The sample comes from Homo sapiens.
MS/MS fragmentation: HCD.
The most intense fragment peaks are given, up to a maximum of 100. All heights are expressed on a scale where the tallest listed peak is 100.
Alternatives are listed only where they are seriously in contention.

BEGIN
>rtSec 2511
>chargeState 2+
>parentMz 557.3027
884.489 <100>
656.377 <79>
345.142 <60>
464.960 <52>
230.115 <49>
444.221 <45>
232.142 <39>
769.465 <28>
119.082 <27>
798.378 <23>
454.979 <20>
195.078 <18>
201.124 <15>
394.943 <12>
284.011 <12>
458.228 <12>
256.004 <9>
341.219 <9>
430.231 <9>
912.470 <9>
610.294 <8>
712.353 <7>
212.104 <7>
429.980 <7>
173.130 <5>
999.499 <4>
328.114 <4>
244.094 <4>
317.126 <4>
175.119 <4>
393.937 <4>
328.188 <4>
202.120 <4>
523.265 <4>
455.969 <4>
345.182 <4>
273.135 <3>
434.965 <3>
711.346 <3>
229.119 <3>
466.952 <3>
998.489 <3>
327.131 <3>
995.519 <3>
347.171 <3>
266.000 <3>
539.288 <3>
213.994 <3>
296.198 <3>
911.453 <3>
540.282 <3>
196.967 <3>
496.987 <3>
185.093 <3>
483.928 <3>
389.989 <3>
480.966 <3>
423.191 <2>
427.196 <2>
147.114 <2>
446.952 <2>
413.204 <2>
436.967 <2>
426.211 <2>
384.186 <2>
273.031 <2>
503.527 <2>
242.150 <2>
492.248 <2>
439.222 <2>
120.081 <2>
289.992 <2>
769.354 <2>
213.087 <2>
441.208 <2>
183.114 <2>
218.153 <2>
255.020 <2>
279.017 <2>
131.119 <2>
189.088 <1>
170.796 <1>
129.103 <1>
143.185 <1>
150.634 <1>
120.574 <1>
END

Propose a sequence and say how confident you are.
{"TQDIVLPDGR": "secure, 99%"}

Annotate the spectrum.
175.119 → y1
201.124 → int(DI-CO)
202.120 → a2
212.104 → b2-H2O
213.087 → b2-NH3
229.119 → int(DI)
230.115 → b2
232.142 → y2
244.094 → int(QD)
327.131 → b3-H2O
328.114 → b3-NH3
328.188 → int(DIV)
345.142 → b3
347.171 → y3
426.211 → y4-H2O
427.196 → y4-NH3
430.231 → a4
444.221 → y4
458.228 → b4
539.288 → b5-H2O
540.282 → y5-NH3
656.377 → y6
769.465 → y7
884.489 → y8
995.519 → y9-NH3

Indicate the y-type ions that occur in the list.
y1, y2, y3, y4, y6, y7 and y8.

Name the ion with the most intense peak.
m/z 884.489 represents y8, namely the last 8 residues (DIVLPDGR), charge 1+.

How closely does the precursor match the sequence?
By calculation the m/z is 557.2986, which means an error of +7.4 ppm.

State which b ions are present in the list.
b2, b3 and b4.